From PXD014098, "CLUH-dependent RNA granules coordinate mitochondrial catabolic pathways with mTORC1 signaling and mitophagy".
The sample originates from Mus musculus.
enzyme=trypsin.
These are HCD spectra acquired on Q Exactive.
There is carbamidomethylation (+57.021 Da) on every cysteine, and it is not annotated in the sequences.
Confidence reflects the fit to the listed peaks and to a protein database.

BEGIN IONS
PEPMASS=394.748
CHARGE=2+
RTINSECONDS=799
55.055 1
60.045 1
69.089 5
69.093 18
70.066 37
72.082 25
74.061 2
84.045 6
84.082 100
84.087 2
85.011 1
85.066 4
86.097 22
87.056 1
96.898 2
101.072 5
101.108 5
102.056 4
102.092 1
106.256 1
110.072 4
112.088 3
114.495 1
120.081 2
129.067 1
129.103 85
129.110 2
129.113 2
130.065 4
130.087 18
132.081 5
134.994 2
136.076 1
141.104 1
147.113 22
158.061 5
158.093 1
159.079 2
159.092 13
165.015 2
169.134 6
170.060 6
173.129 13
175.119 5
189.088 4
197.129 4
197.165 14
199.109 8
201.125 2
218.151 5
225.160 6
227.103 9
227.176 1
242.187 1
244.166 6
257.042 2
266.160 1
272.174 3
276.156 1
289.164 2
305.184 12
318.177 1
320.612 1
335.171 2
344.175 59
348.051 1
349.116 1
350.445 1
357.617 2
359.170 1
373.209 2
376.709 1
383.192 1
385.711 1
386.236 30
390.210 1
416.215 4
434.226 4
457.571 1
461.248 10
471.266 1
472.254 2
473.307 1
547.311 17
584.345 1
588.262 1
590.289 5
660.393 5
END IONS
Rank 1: KIIQ[Deamidated]SAK
Match confidence: near certain
Other candidates: none close
Calculated monoisotopic mass: 787.4804 Da | Intensity explained: 49% | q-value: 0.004 | Neutral mass: 787.481 Da | Stretches of unproven order: none
Explained peaks:
84.082  K-NH3 immonium
129.103  y1-H2O
386.236  p-NH3++
86.097  L/I immonium
147.113  y1
130.087  y1-NH3
547.311  y5
305.184  y3
225.160  b2-NH3
218.151  y2
660.393  y6
101.108  a1
434.226  y4
416.215  y4-H2O
201.125  y2-NH3
242.187  b2
60.045  S immonium